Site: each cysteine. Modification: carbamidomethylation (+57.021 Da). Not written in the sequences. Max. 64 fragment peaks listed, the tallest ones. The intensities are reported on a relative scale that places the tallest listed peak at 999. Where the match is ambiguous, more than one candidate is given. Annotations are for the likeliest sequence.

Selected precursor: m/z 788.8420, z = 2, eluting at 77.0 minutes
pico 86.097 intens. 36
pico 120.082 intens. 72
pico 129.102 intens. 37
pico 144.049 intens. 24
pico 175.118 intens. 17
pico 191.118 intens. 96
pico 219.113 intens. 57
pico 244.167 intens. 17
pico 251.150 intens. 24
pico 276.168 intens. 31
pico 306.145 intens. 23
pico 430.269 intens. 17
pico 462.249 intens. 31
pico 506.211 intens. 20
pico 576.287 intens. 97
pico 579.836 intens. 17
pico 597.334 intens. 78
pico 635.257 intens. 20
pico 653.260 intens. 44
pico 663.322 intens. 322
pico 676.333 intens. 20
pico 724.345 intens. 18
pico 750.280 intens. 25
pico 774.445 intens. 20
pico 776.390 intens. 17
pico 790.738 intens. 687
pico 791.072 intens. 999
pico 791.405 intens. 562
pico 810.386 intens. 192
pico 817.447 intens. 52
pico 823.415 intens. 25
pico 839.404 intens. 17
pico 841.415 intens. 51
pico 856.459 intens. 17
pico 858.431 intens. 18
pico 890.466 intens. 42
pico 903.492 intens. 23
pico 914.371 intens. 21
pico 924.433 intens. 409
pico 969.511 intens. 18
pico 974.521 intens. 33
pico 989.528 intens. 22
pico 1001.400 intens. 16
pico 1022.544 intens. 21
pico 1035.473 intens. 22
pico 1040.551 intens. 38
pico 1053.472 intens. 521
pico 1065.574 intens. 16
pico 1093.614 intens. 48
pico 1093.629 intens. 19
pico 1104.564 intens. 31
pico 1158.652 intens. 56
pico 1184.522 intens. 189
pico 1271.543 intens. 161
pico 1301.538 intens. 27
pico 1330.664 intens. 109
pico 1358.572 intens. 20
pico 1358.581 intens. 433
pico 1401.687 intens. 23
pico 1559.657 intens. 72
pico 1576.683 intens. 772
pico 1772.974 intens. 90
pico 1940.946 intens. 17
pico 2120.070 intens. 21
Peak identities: 120.082 = immonium F | 175.118 = y1 | 191.118 = a2 | 219.113 = b2 | 276.168 = y2 | 306.145 = b3 | 462.249 = y3 | 506.211 = b5-18 | 576.287 = y4 | 635.257 = b6-18 | 653.260 = b6 | 663.322 = y5 | 750.280 = b7-17 | 810.386 = y6 | 914.371 = b8 | 924.433 = y7 | 1001.400 = b9 | 1035.473 = y8-18 | 1053.472 = y8 | 1184.522 = y9 | 1271.543 = y10 | 1301.538 = b11 | 1358.581 = y11 | 1576.683 = p
Call: AFSSMENFSNWTR
P(correct): 99%
Modifications: none | Calculated monoisotopic mass: 1575.6776 Da | Bond coverage: 11 of 12 | Organism: Pseudomonas fluorescens | Measured neutral mass: 1575.669 Da | Stretches of unproven order: A1-F2

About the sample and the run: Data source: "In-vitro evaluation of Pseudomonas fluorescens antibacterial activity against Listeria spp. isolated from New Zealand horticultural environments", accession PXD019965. In terms of species, the sample is from Pseudomonas fluorescens. Sample details: material: cells; medium: BHI broth; time: 24 h growth; extract: whole-cell lysate, tryptic digest. Digest: trypsin. Recorded on TripleTOF 6600.